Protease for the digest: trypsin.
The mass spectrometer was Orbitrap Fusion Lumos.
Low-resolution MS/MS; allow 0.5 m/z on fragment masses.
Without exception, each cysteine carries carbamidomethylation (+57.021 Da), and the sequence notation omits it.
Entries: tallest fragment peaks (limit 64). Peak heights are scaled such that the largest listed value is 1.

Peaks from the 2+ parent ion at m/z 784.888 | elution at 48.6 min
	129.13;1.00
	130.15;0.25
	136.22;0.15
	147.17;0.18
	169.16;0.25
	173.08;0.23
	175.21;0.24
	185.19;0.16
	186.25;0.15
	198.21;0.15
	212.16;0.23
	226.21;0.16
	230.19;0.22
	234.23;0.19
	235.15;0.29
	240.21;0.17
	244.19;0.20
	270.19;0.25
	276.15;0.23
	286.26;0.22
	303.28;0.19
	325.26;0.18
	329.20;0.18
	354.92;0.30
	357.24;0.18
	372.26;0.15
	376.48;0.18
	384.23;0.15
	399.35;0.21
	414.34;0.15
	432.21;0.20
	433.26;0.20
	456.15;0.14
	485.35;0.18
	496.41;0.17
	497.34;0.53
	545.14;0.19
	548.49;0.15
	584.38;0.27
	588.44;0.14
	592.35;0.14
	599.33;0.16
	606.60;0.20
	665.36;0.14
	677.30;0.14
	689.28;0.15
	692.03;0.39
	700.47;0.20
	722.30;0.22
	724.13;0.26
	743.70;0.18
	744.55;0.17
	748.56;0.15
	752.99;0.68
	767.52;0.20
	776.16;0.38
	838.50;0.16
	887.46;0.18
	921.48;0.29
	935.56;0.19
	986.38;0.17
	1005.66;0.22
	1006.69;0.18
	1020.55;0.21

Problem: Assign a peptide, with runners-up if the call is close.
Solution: {"KTAALVM(+15.99)NIDDM(+15.99)SK": 0.99}

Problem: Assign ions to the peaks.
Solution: y1-H2O = 129.13 | y1 = 147.17 | b2-H2O = 212.16 | b2 = 230.19 | y2 = 234.23 | b4 = 372.26 | b5 = 485.35 | y4 = 496.41 | b6 = 584.38 | y10++ = 599.33 | y6 = 724.13 | precursor-H2O++ = 776.16 | y7 = 838.50